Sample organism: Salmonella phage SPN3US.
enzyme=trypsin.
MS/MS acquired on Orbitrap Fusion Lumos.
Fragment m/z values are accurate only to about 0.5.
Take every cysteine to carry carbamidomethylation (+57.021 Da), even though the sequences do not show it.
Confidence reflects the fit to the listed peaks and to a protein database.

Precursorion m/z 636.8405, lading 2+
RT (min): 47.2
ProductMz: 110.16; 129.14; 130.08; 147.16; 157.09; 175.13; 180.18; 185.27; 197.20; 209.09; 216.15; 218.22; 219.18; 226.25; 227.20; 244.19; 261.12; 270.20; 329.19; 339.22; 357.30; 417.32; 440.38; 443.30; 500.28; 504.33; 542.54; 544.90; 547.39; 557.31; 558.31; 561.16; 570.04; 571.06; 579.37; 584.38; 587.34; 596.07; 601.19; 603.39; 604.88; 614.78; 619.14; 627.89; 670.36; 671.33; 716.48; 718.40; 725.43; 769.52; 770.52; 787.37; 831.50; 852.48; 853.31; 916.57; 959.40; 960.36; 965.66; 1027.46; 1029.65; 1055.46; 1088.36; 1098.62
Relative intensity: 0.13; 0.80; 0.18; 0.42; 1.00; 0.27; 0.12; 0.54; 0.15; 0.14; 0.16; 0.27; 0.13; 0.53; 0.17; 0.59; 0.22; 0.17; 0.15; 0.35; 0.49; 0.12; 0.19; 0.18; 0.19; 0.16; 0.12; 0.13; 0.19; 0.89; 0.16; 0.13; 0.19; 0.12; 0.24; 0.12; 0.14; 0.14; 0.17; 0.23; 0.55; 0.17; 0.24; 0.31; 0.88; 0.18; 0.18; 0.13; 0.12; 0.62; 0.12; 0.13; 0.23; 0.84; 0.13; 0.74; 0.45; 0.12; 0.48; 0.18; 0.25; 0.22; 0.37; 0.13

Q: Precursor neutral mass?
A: The neutral mass is 1271.666 Da, from (m/z − 1.00728) × 2.

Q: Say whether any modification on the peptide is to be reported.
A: Yes, list oxidation on M4.

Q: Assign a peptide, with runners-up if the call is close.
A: DKIM(ox)VLGGGPNR (confidence 0.99)

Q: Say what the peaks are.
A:
175.13,y(1) +R
443.30,y(4) +GPN
500.28,y(5) +G
557.31,y(6) +G
670.36,y(7) +L
769.52,y(8) +V
916.57,y(9) +M(ox)
1029.65,y(10) +I
579.37,y(11)^2+ +K
244.19,b(2) +DK
357.30,b(3) +I
504.33,b(4) +M(ox)
603.39,b(5) +V
716.48,b(6) +L
1098.62,b(11)
157.09,y(1)-H2O
226.25,b(2)-H2O
339.22,b(3)-H2O
216.15,a(2)
329.19,a(3)
627.89,precursor-H2O^2+
558.31,y(6) 13C
671.33,y(7) 13C
770.52,y(8) 13C

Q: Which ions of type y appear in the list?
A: y1, y4, y5, y6, y7, y8, y9, y10 and y11.

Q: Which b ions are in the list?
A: b2, b3, b4, b5, b6 and b11.